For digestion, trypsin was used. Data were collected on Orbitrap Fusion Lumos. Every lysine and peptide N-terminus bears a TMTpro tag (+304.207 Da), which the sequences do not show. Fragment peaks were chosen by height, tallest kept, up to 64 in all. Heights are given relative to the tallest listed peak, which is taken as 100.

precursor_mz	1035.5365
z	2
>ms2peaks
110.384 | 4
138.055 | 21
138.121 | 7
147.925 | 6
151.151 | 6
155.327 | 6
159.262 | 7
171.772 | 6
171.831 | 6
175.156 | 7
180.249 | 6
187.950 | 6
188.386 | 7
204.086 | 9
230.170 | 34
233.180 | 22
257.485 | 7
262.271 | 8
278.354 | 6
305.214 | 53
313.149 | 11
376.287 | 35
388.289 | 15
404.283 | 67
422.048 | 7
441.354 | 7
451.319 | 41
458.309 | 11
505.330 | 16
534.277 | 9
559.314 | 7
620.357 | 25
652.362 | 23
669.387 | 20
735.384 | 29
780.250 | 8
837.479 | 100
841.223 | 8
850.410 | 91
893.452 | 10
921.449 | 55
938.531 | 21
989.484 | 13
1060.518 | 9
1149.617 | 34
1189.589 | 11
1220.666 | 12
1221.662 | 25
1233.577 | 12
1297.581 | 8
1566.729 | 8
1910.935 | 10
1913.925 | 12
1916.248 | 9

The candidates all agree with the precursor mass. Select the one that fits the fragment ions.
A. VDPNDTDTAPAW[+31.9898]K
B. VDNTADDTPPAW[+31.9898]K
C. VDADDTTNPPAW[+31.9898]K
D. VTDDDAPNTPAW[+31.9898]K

D: VTDDDAPNTPAW[+31.9898]K. Matched b and y ions per candidate: 5 for A, 5 for B, 7 for C and 12 for D.

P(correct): 90%
Peak labels:
451.319 → y1
669.387 → y2
837.479 → y4
938.531 → y5
1149.617 → y7
1220.666 → y8
404.283 → b1
505.330 → b2
620.357 → b3
735.384 → b4
850.410 → b5
921.449 → b6
652.362 → y2-NH3
376.287 → a1
893.452 → a6
313.149 → internal PNT
305.214 → cleaved tag